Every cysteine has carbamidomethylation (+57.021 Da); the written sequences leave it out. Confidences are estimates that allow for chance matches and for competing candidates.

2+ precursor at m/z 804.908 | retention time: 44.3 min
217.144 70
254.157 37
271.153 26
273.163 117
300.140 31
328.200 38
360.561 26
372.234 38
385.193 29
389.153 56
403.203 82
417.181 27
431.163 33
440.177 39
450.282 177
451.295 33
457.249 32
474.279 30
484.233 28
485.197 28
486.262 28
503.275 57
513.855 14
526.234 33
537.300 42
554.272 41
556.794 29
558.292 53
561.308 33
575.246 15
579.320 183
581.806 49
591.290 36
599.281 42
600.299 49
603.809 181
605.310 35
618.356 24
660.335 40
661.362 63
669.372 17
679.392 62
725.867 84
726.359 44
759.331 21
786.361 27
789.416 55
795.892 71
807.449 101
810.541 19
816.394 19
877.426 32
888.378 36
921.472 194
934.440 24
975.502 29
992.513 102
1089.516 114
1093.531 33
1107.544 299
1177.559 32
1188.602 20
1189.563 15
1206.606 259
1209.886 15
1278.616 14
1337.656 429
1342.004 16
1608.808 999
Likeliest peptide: SALMVDADQVEKFR (confidence 0.99)
Modified residues: none; Calculated monoisotopic mass: 1607.7977 Da; Protein: Large ribosomal subunit protein bL31c (RPL31, Q9FWS4); Organism: Arabidopsis thaliana; Observed mass: 1607.801 Da
Annotation: 385.193 (b4-H2O); 403.203 (b4); 417.181 (int MVDA); 450.282 (y3); 554.272 (y9++); 561.308 (y4-H2O); 579.320 (y4); 599.281 (b6-H2O); 603.809 (y10++); 660.335 (y11-H2O++); 661.362 (y5-NH3); 725.867 (y12++); 789.416 (y6-NH3); 795.892 (p-H2O++); 921.472 (y7); 975.502 (y8-NH3); 992.513 (y8); 1089.516 (y9-H2O); 1107.544 (y9); 1188.602 (y10-H2O); 1189.563 (y10-NH3); 1206.606 (y10); 1337.656 (y11); 1608.808 (p)

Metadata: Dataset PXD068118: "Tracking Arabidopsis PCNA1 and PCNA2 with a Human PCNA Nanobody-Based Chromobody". The sample under study is from Arabidopsis thaliana. Sample conditions: material: flower buds; genotype: pPCNA1-PCNA1-TagRFP expressing; treatment: pull-down with RFP-Trap; extract: formaldehyde cross-linked RFP-Trap immunoprecipitate. Proteins were cut into peptides with trypsin. Mass spectrometer: timsTOF Pro 2.